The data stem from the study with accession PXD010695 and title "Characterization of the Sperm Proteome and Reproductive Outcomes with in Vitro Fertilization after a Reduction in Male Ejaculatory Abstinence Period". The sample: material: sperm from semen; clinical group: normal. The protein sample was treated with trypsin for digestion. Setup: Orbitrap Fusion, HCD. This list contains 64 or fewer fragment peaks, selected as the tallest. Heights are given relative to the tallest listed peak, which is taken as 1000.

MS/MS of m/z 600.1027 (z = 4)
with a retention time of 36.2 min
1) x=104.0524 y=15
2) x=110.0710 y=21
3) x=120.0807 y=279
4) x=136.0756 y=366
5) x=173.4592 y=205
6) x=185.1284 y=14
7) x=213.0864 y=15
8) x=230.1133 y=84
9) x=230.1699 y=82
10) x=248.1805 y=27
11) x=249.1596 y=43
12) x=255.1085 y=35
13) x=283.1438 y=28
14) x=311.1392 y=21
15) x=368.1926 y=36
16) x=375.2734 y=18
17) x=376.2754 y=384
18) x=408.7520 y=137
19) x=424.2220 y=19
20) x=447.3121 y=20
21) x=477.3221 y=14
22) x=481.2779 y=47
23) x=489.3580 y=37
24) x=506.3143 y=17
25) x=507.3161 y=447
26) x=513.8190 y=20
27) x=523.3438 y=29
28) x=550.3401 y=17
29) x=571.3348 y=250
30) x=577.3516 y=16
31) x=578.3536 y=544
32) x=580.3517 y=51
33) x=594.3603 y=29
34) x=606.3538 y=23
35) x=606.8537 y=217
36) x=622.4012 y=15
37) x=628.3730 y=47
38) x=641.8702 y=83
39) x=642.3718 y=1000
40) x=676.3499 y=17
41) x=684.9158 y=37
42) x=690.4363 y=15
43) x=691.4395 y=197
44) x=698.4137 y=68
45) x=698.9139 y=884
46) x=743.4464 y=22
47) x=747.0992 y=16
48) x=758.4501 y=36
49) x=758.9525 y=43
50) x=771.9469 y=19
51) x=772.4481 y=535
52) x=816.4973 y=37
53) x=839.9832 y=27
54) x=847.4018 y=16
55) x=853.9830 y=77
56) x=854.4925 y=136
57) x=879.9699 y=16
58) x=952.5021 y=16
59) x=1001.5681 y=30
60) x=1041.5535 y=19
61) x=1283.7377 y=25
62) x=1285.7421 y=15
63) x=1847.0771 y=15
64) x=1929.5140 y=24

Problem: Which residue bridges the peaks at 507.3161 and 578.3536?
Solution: The spacing of 71.0375 matches alanine (A), whose residue mass is 71.0371.

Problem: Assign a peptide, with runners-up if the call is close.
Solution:
  [+229.1629]-K[+229.1629]NDPLDAAIFYLAMK[+229.1629] | high, 99%

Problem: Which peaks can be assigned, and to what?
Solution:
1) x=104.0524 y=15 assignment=immonium M
2) x=110.0710 y=21 assignment=unassigned
3) x=120.0807 y=279 assignment=immonium F
4) x=136.0756 y=366 assignment=immonium Y
5) x=173.4592 y=205 assignment=unassigned
6) x=185.1284 y=14 assignment=int AI
7) x=213.0864 y=15 assignment=int DP
8) x=230.1133 y=84 assignment=unassigned
9) x=230.1699 y=82 assignment=cleaved tag
10) x=248.1805 y=27 assignment=unassigned
11) x=249.1596 y=43 assignment=unassigned
12) x=255.1085 y=35 assignment=unassigned
13) x=283.1438 y=28 assignment=int FY-CO
14) x=311.1392 y=21 assignment=int FY
15) x=368.1926 y=36 assignment=unassigned
16) x=375.2734 y=18 assignment=unassigned
17) x=376.2754 y=384 assignment=y1
18) x=408.7520 y=137 assignment=b3^2+
19) x=424.2220 y=19 assignment=int IFY
20) x=447.3121 y=20 assignment=unassigned
21) x=477.3221 y=14 assignment=unassigned
22) x=481.2779 y=47 assignment=unassigned
23) x=489.3580 y=37 assignment=unassigned
24) x=506.3143 y=17 assignment=unassigned
25) x=507.3161 y=447 assignment=y2
26) x=513.8190 y=20 assignment=b5^2+
27) x=523.3438 y=29 assignment=unassigned
28) x=550.3401 y=17 assignment=unassigned
29) x=571.3348 y=250 assignment=b6^2+
30) x=577.3516 y=16 assignment=unassigned
31) x=578.3536 y=544 assignment=y3
32) x=580.3517 y=51 assignment=unassigned
33) x=594.3603 y=29 assignment=unassigned
34) x=606.3538 y=23 assignment=unassigned
35) x=606.8537 y=217 assignment=b7^2+
36) x=622.4012 y=15 assignment=unassigned
37) x=628.3730 y=47 assignment=unassigned
38) x=641.8702 y=83 assignment=unassigned
39) x=642.3718 y=1000 assignment=b8^2+
40) x=676.3499 y=17 assignment=unassigned
41) x=684.9158 y=37 assignment=unassigned
42) x=690.4363 y=15 assignment=unassigned
43) x=691.4395 y=197 assignment=y4
44) x=698.4137 y=68 assignment=unassigned
45) x=698.9139 y=884 assignment=b9^2+
46) x=743.4464 y=22 assignment=unassigned
47) x=747.0992 y=16 assignment=unassigned
48) x=758.4501 y=36 assignment=unassigned
49) x=758.9525 y=43 assignment=unassigned
50) x=771.9469 y=19 assignment=unassigned
51) x=772.4481 y=535 assignment=b10^2+
52) x=816.4973 y=37 assignment=b3
53) x=839.9832 y=27 assignment=unassigned
54) x=847.4018 y=16 assignment=unassigned
55) x=853.9830 y=77 assignment=b11^2+
56) x=854.4925 y=136 assignment=unassigned
57) x=879.9699 y=16 assignment=unassigned
58) x=952.5021 y=16 assignment=unassigned
59) x=1001.5681 y=30 assignment=y6
60) x=1041.5535 y=19 assignment=unassigned
61) x=1283.7377 y=25 assignment=b8
62) x=1285.7421 y=15 assignment=unassigned
63) x=1847.0771 y=15 assignment=unassigned
64) x=1929.5140 y=24 assignment=unassigned

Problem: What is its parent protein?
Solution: DmX-like protein 1 (DMXL1, Q9Y485), residues 1633 to 1647.

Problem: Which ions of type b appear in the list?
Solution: b3, b5, b6, b7, b8, b9, b10 and b11.